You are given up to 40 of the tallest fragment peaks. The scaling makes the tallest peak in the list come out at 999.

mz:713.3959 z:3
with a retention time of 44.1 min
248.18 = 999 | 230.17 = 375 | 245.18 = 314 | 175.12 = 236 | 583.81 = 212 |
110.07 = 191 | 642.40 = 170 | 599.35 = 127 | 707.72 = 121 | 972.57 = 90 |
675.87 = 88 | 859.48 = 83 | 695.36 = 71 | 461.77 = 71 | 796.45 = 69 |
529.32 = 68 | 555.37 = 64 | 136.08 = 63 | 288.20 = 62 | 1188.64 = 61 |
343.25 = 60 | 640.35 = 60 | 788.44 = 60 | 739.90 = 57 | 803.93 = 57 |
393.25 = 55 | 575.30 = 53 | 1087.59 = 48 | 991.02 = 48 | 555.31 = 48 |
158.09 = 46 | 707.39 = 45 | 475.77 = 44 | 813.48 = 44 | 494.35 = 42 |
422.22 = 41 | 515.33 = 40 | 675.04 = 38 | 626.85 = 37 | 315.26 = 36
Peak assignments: 175.12 y1, 788.44 y6, 859.48 y7, 972.57 y8, 1087.59 y9, 1188.64 y10, 813.48 b5, 475.77 b6^2, 583.81 b8^2, 640.35 b9^2, 675.87 b10^2, 739.90 b11^2, 803.93 b12^2, 158.09 y1-NH3, 555.31 b3-NH3, 796.45 b5-NH3, 575.30 b8-NH3^2, 707.39 p-H2O^3, 707.72 p-NH3^3, 110.07 H immonium, 230.17 cleaved tag
Best candidate: [TMT6plex]-GREIQHTDLAQQLLMR (confident)
Modified residues: a TMT 6/10/11-plex tag on the N-terminus | Elemental formula: C88[13C]4H157N28[15N]O27S | Theoretical neutral mass: 2137.1629 Da | Error: +1.4 ppm | Explained intensity: 46% | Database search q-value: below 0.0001 | Precursor neutral mass: 2137.166 Da

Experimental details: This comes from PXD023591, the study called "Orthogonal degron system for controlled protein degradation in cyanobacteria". The sample analysed here came from Synechococcus elongatus PCC 7942 = FACHB-805. Sample conditions: strain: PCC 7942; method: TMT labelling, nanoLC-MS/MS Q Exactive HF-X, HCD DDA; mixed conditions: uninduced, 2 h induced, 4 h induced degron system (3 replicates each). Digestion of the proteins employed trypsin.